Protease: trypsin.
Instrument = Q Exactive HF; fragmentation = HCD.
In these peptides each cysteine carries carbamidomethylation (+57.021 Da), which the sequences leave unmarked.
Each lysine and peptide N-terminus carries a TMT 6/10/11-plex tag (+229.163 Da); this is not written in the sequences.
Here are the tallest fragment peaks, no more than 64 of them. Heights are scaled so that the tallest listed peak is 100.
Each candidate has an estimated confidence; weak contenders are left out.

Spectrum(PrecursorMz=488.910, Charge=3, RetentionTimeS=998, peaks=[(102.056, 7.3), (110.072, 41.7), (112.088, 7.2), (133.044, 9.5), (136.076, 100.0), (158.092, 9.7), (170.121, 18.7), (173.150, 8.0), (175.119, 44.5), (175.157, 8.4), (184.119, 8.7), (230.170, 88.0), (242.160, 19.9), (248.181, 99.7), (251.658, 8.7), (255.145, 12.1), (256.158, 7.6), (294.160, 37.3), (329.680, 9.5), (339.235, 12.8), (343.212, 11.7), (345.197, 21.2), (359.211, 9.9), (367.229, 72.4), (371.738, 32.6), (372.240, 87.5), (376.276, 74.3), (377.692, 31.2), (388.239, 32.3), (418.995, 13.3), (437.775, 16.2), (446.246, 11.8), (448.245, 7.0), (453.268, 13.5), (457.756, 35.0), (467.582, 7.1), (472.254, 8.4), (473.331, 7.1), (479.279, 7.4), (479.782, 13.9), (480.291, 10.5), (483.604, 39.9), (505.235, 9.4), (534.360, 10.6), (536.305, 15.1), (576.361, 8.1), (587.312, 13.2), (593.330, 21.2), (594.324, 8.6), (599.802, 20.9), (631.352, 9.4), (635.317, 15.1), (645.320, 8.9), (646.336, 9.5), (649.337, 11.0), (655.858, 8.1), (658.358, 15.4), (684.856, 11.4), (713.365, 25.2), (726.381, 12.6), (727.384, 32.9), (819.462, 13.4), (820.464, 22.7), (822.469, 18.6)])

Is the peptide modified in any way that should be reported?
The answer is no.

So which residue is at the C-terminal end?
Arginine, R.

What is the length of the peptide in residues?
11 residues long.

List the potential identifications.
1) SAPCGQYEAPR, secure

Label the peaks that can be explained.
imm. E at 102.06, imm. R-17 at 112.09, imm. C(cam) at 133.04, imm. Y at 136.08, y1-17 at 158.09, y1 at 175.12, cleaved tag at 230.17, y2-17 at 255.15, y3 at 343.21, b2 at 388.24, y4 at 472.25, y5 at 635.32, b4 at 645.32